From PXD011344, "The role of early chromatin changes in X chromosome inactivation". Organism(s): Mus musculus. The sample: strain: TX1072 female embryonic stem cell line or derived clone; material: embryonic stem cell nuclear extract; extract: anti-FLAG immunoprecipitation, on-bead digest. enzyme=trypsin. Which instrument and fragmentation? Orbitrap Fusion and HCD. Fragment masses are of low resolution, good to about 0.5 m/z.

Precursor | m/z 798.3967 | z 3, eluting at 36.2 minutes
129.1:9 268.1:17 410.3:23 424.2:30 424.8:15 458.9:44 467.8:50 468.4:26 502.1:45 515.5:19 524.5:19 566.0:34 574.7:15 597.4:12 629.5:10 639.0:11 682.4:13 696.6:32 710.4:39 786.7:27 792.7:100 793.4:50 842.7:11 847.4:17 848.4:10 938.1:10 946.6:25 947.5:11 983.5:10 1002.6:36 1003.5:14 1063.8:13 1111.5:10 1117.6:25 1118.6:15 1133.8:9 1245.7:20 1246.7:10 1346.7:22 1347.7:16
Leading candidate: [Gln->pyro-Glu]-QRTPMLHSLTQDGTWRPGNSK (high, 99%)
Modified residues: cyclisation to pyroglutamate on the N-terminus; Elemental formula: C102H161N33O32S; Theoretical neutral mass: 2392.1706 Da; Precursor error: -1.0 ppm; Matched intensity: 71%; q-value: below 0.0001; Source protein: Protein Shroom2 (Shroom2, A2ALU4); Organism: Mus musculus; Order not shown by the fragments: Q1-R2, T3-M5, G13-R16, P17-K21
Ions assigned: y9 (1002.6); y9 2+ (502.1); y10 (1117.6); y11 (1245.7); y12 (1346.7); y15 2+ (842.7); y19 2+ (1063.8); b2 (268.1); b5 (597.4); b6 (710.4); b7 (847.4); b7 2+ (424.2); b8 2+ (467.8); b9 2+ (524.5); b10 2+ (574.7); b11 2+ (639.0); b12 2+ (696.6); b16 2+ (946.6); y1-H2O (129.1); b10-H2O 2+ (566.0); a6 (682.4); p-H2O 3+ (792.7); b7 M+1 (848.4); y9 M+1 (1003.5); y10 M+1 (1118.6); y11 M+1 (1246.7); y12 M+1 (1347.7)